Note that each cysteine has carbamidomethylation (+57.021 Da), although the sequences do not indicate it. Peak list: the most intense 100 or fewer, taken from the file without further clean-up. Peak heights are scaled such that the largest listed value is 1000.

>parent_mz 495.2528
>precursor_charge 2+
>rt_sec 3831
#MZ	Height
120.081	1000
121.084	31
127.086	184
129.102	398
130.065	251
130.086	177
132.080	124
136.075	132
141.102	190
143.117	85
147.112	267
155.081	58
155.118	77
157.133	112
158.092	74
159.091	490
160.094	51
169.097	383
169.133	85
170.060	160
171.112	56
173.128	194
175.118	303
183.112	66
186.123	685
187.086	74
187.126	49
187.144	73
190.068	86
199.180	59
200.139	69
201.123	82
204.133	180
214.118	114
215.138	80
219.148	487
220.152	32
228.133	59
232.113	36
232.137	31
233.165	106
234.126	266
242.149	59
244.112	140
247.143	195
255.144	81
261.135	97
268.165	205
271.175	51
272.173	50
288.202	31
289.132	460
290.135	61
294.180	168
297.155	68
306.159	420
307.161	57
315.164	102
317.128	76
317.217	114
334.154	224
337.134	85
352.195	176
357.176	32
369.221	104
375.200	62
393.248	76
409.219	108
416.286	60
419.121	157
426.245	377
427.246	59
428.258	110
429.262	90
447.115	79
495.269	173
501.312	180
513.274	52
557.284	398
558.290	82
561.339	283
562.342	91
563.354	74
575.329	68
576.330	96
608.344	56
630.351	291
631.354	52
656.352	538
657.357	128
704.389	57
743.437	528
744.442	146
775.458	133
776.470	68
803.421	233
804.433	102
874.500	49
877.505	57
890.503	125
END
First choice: WFVMGPPR (prob. 0.99)
Modifications: none; Formula: C48H68N12O9S; Theoretical neutral mass: 988.4953 Da; Error: -4.3 ppm; Bonds covered: 7 of 7; Taxon: Mus musculus; Order taken from the database: none
Matched peaks:
  120.081 imm. F
  121.084 imm. F 13C
  158.092 y(1)-NH3
  159.091 imm. W
  160.094 imm. W 13C
  175.118 y(1)
  255.144 y(2)-NH3
  272.173 y(2)
  306.159 a(2)
  307.161 a(2) 13C
  334.154 b(2)
  352.195 y(3)-NH3
  369.221 y(3)
  409.219 y(4)-NH3
  426.245 y(4)
  427.246 y(4) 13C
  557.284 y(5)
  558.290 y(5) 13C
  656.352 y(6)
  657.357 y(6) 13C
  803.421 y(7)
Probable second peptide in the scan: LSNIFVIGK, 2+, precursor 495.80. Ions: y(1) 147.112, b(2) 201.123, y(2) 204.133, b(3) 315.164, y(3) 317.217, y(4) 416.286, y(5) 563.354, y(8) 877.505

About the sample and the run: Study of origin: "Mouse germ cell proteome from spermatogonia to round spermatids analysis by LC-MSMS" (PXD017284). Species of origin: Mus musculus. Recorded for this sample: material: male germ cells; fraction: fraction 5. The proteins underwent trypsin digestion. Fragment spectra were generated by HCD and measured on Q Exactive HF.